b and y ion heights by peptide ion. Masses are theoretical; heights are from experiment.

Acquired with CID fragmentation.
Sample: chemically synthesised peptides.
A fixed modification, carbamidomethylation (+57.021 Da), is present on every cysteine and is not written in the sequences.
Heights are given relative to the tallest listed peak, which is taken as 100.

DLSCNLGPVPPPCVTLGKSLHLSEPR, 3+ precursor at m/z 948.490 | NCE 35
272.172	2	y2
301.169	1	y5^2
316.150	1	b3
401.214	1	y3
426.240	1	y7^2
469.756	1	y8^2
476.181	1	b4
488.246	2	y4
562.315	1	y10^2
590.224	2	b5
601.330	3	y5
669.380	2	y12^2
703.308	11	b6
718.915	1	y13^2
738.389	3	y6
760.329	6	b7
798.930	2	y14^2
847.456	22	y15^2
851.473	4	y7
857.382	1	b8
895.983	25	y16^2
938.505	5	y8
953.482	1	b18^2
956.451	1	b9
994.043	1	y18^2
1042.570	56	y19^2
1053.503	2	b10
1053.540	2	b20^2
1066.600	2	y9
1071.080	100	y20^2
1123.622	5	y10
1127.622	13	y21^2
1150.556	2	b11
1178.611	1	b22^2
1184.644	9	y22^2
1236.706	2	y11
1247.609	1	b12
1264.659	1	y23^2
1286.649	10	b24^2
1308.175	1	y24^2
1335.175	1	b25^2
1337.754	2	y12
1364.717	1	y25^2
1407.640	1	b13
1436.822	1	y13
1506.708	1	b14
1596.853	1	y14
1607.756	1	b15
1693.905	3	y15
1720.840	1	b16
1777.861	1	b17
1790.958	1	y16
1888.011	1	y17
1905.956	1	b18

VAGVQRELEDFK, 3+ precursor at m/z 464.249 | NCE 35
147.113	1	y1
171.113	6	b2
228.134	1	b3
269.629	1	y4^2
294.181	11	y2
306.185	1	b6^2
327.203	1	b4
370.706	1	b7^2
390.692	1	y6^2
409.208	1	y3
427.248	1	b8^2
455.261	1	b5
491.769	1	b9^2
532.772	7	y8^2
538.251	1	y4
549.283	8	b10^2
582.306	2	y9^2
611.362	100	b6
622.817	1	b11^2
646.336	17	y11^2
651.335	1	y5
740.405	1	b7
780.377	1	y6
853.489	1	b8
936.479	1	y7
982.532	1	b9
1097.559	1	b10
1163.605	1	y9

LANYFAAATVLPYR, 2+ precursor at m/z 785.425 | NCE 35
299.171	2	b3
338.182	1	y2
410.240	1	y7^2
435.235	100	y3
462.235	3	b4
548.319	97	y4
609.303	8	b5
636.343	1	y11^2
647.388	26	y5
680.340	7	b6
693.364	1	y12^2
748.435	40	y6
751.377	8	b7
819.472	28	y7
822.414	13	b8
890.509	27	y8
923.462	10	b9
961.547	29	y9
1022.531	19	b10
1108.615	18	y10
1135.615	58	b11
1232.667	1	b12
1271.678	3	y11
1385.721	1	y12
1395.731	1	b13

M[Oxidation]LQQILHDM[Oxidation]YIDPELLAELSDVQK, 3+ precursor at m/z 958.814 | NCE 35
275.171	1	y2
345.195	1	y6^2
374.240	8	y3
389.185	1	b3
409.716	1	y7^2
489.267	100	y4
498.253	1	b8^2
517.244	1	b4
558.319	3	y10^2
571.770	12	b9^2
576.299	50	y5
622.840	1	y11^2
630.328	4	b5
653.302	27	b10^2
671.367	32	y12^2
689.383	31	y6
709.844	11	b11^2
728.880	2	y13^2
743.412	3	b6
767.357	39	b12^2
785.422	2	y14^2
815.884	2	b13^2
818.425	42	y7
866.954	4	y15^2
880.405	18	b14^2
880.471	18	b7
889.463	63	y8
936.947	65	b15^2
940.471	1	y16^2
993.489	67	b16^2
995.498	3	b8
1002.547	33	y9
1029.008	55	b17^2
1093.529	72	b18^2
1115.631	10	y10
1123.057	5	y19^2
1142.533	7	b9
1179.599	11	y20^2
1244.673	2	y11
1305.597	6	b10
1307.657	4	y22^2
1341.726	27	y12
1418.681	28	b11
1456.753	22	y13
1533.708	32	b12
1569.837	1	y14
1732.900	1	y15
1759.803	1	b14
1872.887	1	b15
1985.971	1	b16

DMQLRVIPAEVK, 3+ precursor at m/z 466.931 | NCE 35
147.113	1	y1
188.116	1	y3^2
246.181	2	y2
247.075	4	b2
272.160	13	y5^2
322.663	4	b5^2
328.703	2	y6^2
372.197	17	b6^2
375.133	2	b3
375.224	2	y3
378.237	1	y7^2
428.739	73	b7^2
446.261	1	y4
456.287	4	y8^2
477.265	1	b8^2
488.217	1	b4
512.784	10	b9^2
512.829	10	y9^2
543.314	100	y5
576.859	39	y10^2
577.305	39	b10^2
626.840	1	b11^2
642.379	1	y11^2
644.318	4	b5
656.398	2	y6
743.387	24	b6
755.466	2	y7
856.471	6	b7
911.567	1	y8
1024.561	1	b9
1024.651	1	y9

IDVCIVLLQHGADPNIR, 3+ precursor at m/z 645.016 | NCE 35
229.118	8	b2
288.203	1	y2
307.666	1	y5^2
328.187	7	b3
343.185	1	y6^2
402.246	1	y3
440.225	8	y8^2
488.217	10	b4
499.299	30	y4
504.254	8	y9^2
560.797	43	y10^2
596.331	5	b10^2
601.301	16	b5
614.326	6	y5
617.339	50	y11^2
624.842	5	b11^2
660.361	2	b12^2
666.873	79	y12^2
685.363	2	y6
700.370	13	b6
717.874	14	b13^2
723.415	64	y13^2
742.384	9	y7
766.401	1	b14^2
803.430	100	y14^2
813.454	14	b7
852.964	84	y15^2
879.443	3	y8
910.478	37	y16^2
926.538	6	b8
1007.502	1	y9
1054.597	2	b9
1120.586	1	y10
1191.655	1	b10
1319.714	1	b12
1531.794	1	b14

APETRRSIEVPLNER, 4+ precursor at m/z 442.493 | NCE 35
169.097	1	b2
175.119	1	y1
209.606	1	y3^2
278.148	1	b5^2
304.162	2	y2
304.507	2	b8^3
314.674	33	y5^2
347.521	2	b9^3
356.198	1	b6^2
364.208	1	y6^2
380.544	8	b10^3
399.187	1	b4
399.714	1	b7^2
412.895	27	b11^3
418.204	24	y3
450.589	2	b12^3
456.257	1	b8^2
456.928	1	y11^3
485.272	1	y8^2
488.604	2	b13^3
490.611	1	y12^3
520.778	9	b9^2
531.289	4	y4
531.618	4	b14^3
533.625	1	y13^3
555.289	1	b5
565.976	1	y14^3
570.312	100	b10^2
606.838	1	y10^2
618.838	1	b11^2
628.341	6	y5
675.380	4	b12^2
684.889	1	y11^2
727.410	1	y6
732.402	1	b13^2
969.536	1	y8

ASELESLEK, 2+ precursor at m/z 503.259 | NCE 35
147.113	5	y1
159.076	11	b2
276.155	24	y2
288.119	22	b3
303.161	1	y5^2
359.703	1	y6^2
389.239	18	y3
401.203	29	b4
424.224	21	y7^2
467.740	20	y8^2
476.271	76	y4
530.246	23	b5
605.314	100	y5
617.278	11	b6
718.398	81	y6
730.362	11	b7
847.441	59	y7
859.404	15	b8
934.473	6	y8

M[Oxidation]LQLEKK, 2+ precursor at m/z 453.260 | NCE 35
147.113	48	y1
259.171	14	y4^2
261.127	42	b2
275.208	89	y2
323.200	18	y5^2
379.742	33	y6^2
380.207	38	b6^2
389.185	58	b3
404.250	60	y3
502.269	29	b4
517.334	42	y4
631.312	92	b5
645.393	100	y5
758.477	61	y6
759.407	54	b6

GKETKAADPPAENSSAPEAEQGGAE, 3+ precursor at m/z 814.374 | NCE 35
276.119	2	y3
308.177	1	b6^2
315.166	2	b3
333.140	6	y4
343.695	1	b7^2
401.209	20	b8^2
416.214	2	b4
449.735	1	b9^2
461.199	10	y5
498.261	2	b10^2
533.780	8	b11^2
544.309	4	b5
590.242	9	y6
598.301	16	b12^2
615.346	2	b6
655.323	11	b13^2
661.279	9	y7
686.383	11	b7
698.839	9	b14^2
742.355	23	b15^2
777.873	100	b16^2
790.321	4	y8
801.410	90	b8
826.400	2	b17^2
887.374	81	y9
890.921	11	b18^2
898.463	2	b9
926.440	22	b19^2
958.411	16	y10
990.961	29	b20^2
995.516	1	b10
1045.443	11	y11
1054.990	65	b21^2
1063.977	6	y22^2
1066.553	1	b11
1083.501	32	b22^2
1112.012	52	b23^2
1128.499	2	y23^2
1132.475	5	y12
1147.530	79	b24^2
1192.546	1	y24^2
1195.595	1	b12
1246.518	8	y13
1309.638	4	b13
1375.561	4	y14
1446.598	1	y15
1483.702	1	b15
1543.651	2	y16
1554.740	1	b16
1640.703	11	y17
1651.792	1	b17
1755.730	1	y18
1980.915	1	b20

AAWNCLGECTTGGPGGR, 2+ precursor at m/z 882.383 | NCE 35
289.162	1	y3
329.161	2	b3
386.215	20	y4
443.204	33	b4
443.236	33	y5
496.217	1	y10^2
500.258	45	y6
524.727	1	y11^2
581.269	1	y12^2
601.305	29	y7
603.234	9	b5
661.285	2	y13^2
702.353	25	y8
716.318	17	b6
718.306	21	y14^2
773.340	4	b7
811.346	62	y15^2
846.865	2	y16^2
862.384	54	y9
902.383	11	b8
991.426	21	y10
1048.448	100	y11
1062.413	8	b9
1161.532	34	y12
1163.461	12	b10
1264.509	13	b11
1321.530	35	b12
1321.562	35	y13
1378.551	15	b13
1435.605	10	y14
1475.604	1	b14
1532.626	3	b15
1589.647	3	b16
1621.685	1	y15

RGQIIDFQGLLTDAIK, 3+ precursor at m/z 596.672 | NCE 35
214.130	1	b2
260.197	3	y2
284.682	5	b5^2
330.700	1	y6^2
331.234	5	y3
342.188	6	b3
342.195	6	b6^2
387.242	4	y7^2
415.730	23	b7^2
415.753	23	y8^2
446.261	31	y4
455.272	18	b4
479.759	48	b8^2
479.782	48	y9^2
508.270	29	b9^2
547.309	68	y5
553.316	13	y10^2
564.812	100	b10^2
568.357	23	b5
610.830	1	y11^2
621.354	55	b11^2
660.393	91	y6
667.372	3	y12^2
671.878	41	b12^2
683.383	41	b6
729.391	9	b13^2
764.910	28	b14^2
773.477	15	y7
787.943	1	y14^2
816.454	1	y15^2
821.452	80	b15^2
830.452	90	b7
830.498	90	y8
958.510	15	b8
958.557	15	y9
1015.532	16	b9
1105.625	1	y10
1128.616	5	b10
1220.652	3	y11
1241.700	1	b11
1528.812	1	b14